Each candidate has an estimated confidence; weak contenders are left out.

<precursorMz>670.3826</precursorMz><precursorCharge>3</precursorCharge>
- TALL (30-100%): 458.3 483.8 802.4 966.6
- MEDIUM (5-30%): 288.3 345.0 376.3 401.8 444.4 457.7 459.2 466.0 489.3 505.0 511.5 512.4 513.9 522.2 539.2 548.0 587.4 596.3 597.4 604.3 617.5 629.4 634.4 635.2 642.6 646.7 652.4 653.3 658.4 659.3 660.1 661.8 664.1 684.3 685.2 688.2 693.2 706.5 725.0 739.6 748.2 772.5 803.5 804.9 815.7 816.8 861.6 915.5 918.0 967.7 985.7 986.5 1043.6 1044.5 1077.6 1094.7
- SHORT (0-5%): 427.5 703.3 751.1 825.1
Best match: [TMT6plex]-SGENANIQPNIQLILR
Posterior probability: 0.99
PTMs: a TMT 6/10/11-plex tag on the N-terminus; Mass error: -0.4 ppm; Share of listed intensity explained: 57%; From protein: Mediator of RNA polymerase II transcription subunit 24 (MED24, O75448); Protein positions: 397-412; Protein's organism: Homo sapiens; Measured neutral mass: 2008.126 Da; Residues the ladder does not order: S1-N4, P9-I14
Marked peaks: y8 at 966.6, y8^2+ at 483.8, b7^2+ at 458.3, b6 at 802.4, b8 at 1043.6, y8 M+1 at 967.7, b6^2+ at 401.8, y9 at 1094.7, b8^2+ at 522.2, y9^2+ at 548.0, y11^2+ at 661.8, b15^2+ at 918.0, b6 M+1 at 803.5, y2 at 288.3, b4 at 617.5, b14^2+ at 861.6, b8 M+1 at 1044.5, b7 at 915.5

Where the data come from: Origin (species): Homo sapiens. Conditions of this sample: fraction: 5. The proteins underwent trypsin digestion. MS instrument: Orbitrap Fusion Lumos | fragmentation: CID. Expect fragment mass errors of up to 0.5 m/z.